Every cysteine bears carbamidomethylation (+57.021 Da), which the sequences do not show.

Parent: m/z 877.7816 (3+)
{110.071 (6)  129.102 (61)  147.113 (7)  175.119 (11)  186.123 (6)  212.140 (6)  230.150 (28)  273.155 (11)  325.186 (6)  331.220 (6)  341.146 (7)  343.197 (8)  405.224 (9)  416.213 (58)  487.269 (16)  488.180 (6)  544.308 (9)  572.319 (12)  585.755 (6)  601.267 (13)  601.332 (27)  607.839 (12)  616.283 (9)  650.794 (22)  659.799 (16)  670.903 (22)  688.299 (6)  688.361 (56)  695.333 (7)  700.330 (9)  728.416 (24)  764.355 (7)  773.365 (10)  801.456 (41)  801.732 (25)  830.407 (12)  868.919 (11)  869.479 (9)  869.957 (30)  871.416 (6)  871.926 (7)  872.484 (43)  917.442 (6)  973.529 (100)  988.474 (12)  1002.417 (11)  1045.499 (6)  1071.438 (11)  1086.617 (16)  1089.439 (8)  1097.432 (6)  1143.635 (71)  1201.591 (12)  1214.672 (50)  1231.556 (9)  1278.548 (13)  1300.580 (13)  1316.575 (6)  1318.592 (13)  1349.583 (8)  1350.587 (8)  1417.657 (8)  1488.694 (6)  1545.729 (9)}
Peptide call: TKPQDM[Oxidation]ISAGGESVAGITAISGKPGDK [0.99]
Molecular formula: C110H187N31O41S; Bond coverage: 17 of 26; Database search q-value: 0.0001; Protein's organism: Homo sapiens; Observed mass: 2630.323 Da
Peak annotations:
{110.071 (6)(?)  129.102 (61)(y1-H2O)  147.113 (7)(y1)  175.119 (11)(?)  186.123 (6)(int(GK))  212.140 (6)(b2-H2O)  230.150 (28)(b2)  273.155 (11)(int(SGK))  325.186 (6)(?)  331.220 (6)(?)  341.146 (7)(int(PQD))  343.197 (8)(int(AGIT))  405.224 (9)(?)  416.213 (58)(y4)  487.269 (16)(y10^2+)  488.180 (6)(int(PQDM[Oxidation]))  544.308 (9)(y5)  572.319 (12)(y12^2+)  585.755 (6)(?)  601.267 (13)(int(PQDM[Oxidation]I))  601.332 (27)(y6)  607.839 (12)(y13^2+)  616.283 (9)(b12^2+)  650.794 (22)(b13-H2O^2+)  659.799 (16)(b13^2+)  670.903 (22)(?)  688.299 (6)(int(PQDM[Oxidation]IS))  688.361 (56)(y7)  695.333 (7)(?)  700.330 (9)(b14-H2O^2+)  728.416 (24)(?)  764.355 (7)(b16-H2O^2+)  773.365 (10)(b16^2+)  801.456 (41)(?)  801.732 (25)(?)  830.407 (12)(b7)  868.919 (11)(?)  869.479 (9)(?)  869.957 (30)(?)  871.416 (6)(b18-H2O^2+)  871.926 (7)(?)  872.484 (43)(y9)  917.442 (6)(b8)  973.529 (100)(y10)  988.474 (12)(b9)  1002.417 (11)(?)  1045.499 (6)(b10)  1071.438 (11)(?)  1086.617 (16)(y11)  1089.439 (8)(?)  1097.432 (6)(?)  1143.635 (71)(y12)  1201.591 (12)(y25^2+)  1214.672 (50)(y13)  1231.556 (9)(b12)  1278.548 (13)(?)  1300.580 (13)(b13-H2O)  1316.575 (6)(?)  1318.592 (13)(b13)  1349.583 (8)(?)  1350.587 (8)(?)  1417.657 (8)(b14)  1488.694 (6)(b15)  1545.729 (9)(b16)}

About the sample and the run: Sampled organism(s): Homo sapiens. The sample: material: right atrium biopsy; clinical group: mitral valve regurgitation; fraction: 12. Digestion of the proteins employed trypsin. MS2 spectra: HCD, acquired on Q Exactive.